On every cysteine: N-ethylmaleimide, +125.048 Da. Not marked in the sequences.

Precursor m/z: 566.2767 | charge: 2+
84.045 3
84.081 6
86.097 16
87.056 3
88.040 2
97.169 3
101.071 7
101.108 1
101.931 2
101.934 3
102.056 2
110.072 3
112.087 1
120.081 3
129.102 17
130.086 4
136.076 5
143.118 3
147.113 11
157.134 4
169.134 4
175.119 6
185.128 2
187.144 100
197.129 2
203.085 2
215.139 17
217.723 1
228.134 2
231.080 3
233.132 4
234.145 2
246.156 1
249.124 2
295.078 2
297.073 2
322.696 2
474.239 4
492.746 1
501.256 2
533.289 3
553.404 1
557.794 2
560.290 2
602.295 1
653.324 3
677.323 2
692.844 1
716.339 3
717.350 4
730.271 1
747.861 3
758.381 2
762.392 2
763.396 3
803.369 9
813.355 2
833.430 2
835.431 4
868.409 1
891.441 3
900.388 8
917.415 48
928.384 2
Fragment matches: Q-NH3 immonium at 84.045 | K-NH3 immonium at 84.081 | L/I immonium at 86.097 | N immonium at 87.056 | Q immonium at 101.071 | K immonium at 101.108 | y(1)-H2O at 129.102 | y(1)-NH3 at 130.086 | y(1) at 147.113 | a(2) at 187.144 | b(2)-H2O at 197.129 | b(2) at 215.139 | internal IN at 228.134 | y(3) at 474.239 | y(4) at 602.295 | y(5) at 716.339 | y(6) at 803.369 | y(7)-NH3 at 900.388 | y(7) at 917.415
Peptide call: TINSNQCVK, probability 99%
Modifications: only the fixed ones | Calculated monoisotopic mass: 1130.5390 Da | Intensity explained: 71% | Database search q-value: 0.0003 | Protein match: Large ribosomal subunit protein uL6 (RpL9, P50882) | Protein positions: 3-11 | Measured neutral mass: 1130.539 Da | Order taken from the database: T1-I2, C7-V8

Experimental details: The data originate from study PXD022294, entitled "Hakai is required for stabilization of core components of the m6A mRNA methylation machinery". Derived from Drosophila melanogaster. Sample conditions: strain: S2R+; material: cells; genotype: control knockdown (lacZ dsRNA). Proteolysis was carried out with trypsin. The fragmentation method was HCD, and the measurements were made on Q Exactive Plus.